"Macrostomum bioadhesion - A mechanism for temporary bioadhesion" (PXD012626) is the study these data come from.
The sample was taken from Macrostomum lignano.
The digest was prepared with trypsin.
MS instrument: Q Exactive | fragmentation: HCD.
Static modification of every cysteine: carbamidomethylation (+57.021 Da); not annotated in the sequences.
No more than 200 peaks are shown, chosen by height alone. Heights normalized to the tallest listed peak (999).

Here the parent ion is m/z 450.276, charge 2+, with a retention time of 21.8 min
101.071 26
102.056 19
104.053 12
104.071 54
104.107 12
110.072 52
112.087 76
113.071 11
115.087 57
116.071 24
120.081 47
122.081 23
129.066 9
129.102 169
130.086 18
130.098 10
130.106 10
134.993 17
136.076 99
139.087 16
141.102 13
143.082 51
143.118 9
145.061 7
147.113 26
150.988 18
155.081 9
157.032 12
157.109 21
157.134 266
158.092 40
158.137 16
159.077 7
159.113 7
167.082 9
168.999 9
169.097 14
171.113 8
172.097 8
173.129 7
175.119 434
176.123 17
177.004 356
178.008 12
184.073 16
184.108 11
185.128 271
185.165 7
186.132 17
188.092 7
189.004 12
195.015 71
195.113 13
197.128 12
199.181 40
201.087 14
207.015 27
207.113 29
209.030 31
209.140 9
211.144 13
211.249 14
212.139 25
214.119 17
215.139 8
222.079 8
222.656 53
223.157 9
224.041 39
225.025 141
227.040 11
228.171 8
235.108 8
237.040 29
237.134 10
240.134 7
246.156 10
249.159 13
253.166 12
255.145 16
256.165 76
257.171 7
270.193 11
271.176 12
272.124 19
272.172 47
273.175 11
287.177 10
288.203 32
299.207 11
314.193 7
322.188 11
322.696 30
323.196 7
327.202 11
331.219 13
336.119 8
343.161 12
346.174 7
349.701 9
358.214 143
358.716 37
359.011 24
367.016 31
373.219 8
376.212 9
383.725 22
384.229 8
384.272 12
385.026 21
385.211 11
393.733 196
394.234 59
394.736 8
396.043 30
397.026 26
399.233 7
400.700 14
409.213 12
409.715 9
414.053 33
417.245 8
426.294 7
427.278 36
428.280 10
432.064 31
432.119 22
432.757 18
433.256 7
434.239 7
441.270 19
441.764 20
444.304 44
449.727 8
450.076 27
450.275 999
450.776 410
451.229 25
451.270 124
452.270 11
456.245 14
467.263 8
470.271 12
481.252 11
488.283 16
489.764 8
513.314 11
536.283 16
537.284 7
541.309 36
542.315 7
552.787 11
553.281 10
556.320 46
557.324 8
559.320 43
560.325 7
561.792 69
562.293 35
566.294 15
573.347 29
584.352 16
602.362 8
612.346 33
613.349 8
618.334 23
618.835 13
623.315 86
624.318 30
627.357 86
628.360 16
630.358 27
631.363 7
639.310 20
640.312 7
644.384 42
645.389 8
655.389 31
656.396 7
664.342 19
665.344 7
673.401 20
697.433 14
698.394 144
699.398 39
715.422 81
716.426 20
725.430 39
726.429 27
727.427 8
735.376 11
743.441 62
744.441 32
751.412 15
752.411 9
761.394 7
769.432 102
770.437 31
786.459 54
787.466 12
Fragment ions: 175.119 (y_1), 331.219 (y_2), 444.304 (y_3), 573.347 (y_4), 287.177 (y_4²⁺), 644.384 (y_5), 322.696 (y_5²⁺), 715.422 (y_6), 358.214 (y_6²⁺), 786.459 (y_7), 393.733 (y_7²⁺), 185.128 (b_2), 256.165 (b_3), 327.202 (b_4), 456.245 (b_5), 725.430 (b_7), 157.109 (y_1-H2O), 158.092 (y_1-NH3), 314.193 (y_2-NH3), 426.294 (y_3-H2O), 427.278 (y_3-NH3), 556.320 (y_4-NH3), 627.357 (y_5-NH3), 698.394 (y_6-NH3), 349.701 (y_6-NH3²⁺), 769.432 (y_7-NH3), 157.134 (a_2), 228.171 (a_3), 299.207 (a_4), 697.433 (a_7), 441.270 (parent-H2O²⁺), 441.764 (parent-NH3²⁺), 450.275 (parent²⁺), 115.087 (internal AA-CO), 143.082 (internal AA), 201.087 (internal AE), 214.119 (internal AAA), 270.193 (internal LR), 272.124 (internal AAE), 343.161 (internal AAAE), 385.211 (internal AAEL), 399.233 (internal ELR), 470.271 (internal AELR), 102.056 (immonium E), 112.087 (immonium R-NH3), 158.137 (a_2 M+1), 176.123 (y_1 M+1), 186.132 (b_2 M+1), 257.171 (b_3 M+1), 323.196 (y_5²⁺ M+1), 358.716 (y_6²⁺ M+1), 394.234 (y_7²⁺ M+1), 394.736 (y_7²⁺ M+2), 428.280 (y_3-NH3 M+1), 450.776 (parent²⁺ M+1), 557.324 (y_4-NH3 M+1), 628.360 (y_5-NH3 M+1), 645.389 (y_5 M+1), 699.398 (y_6-NH3 M+1), 716.426 (y_6 M+1), 726.429 (b_7 M+1), 727.427 (b_7 M+2), 770.437 (y_7-NH3 M+1), 787.466 (y_7 M+1)
Assignment: LAAAELRR - 99%
Explained intensity: 57%; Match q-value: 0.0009; Neutral mass: 898.537 Da; Order not fixed by the main ion series: none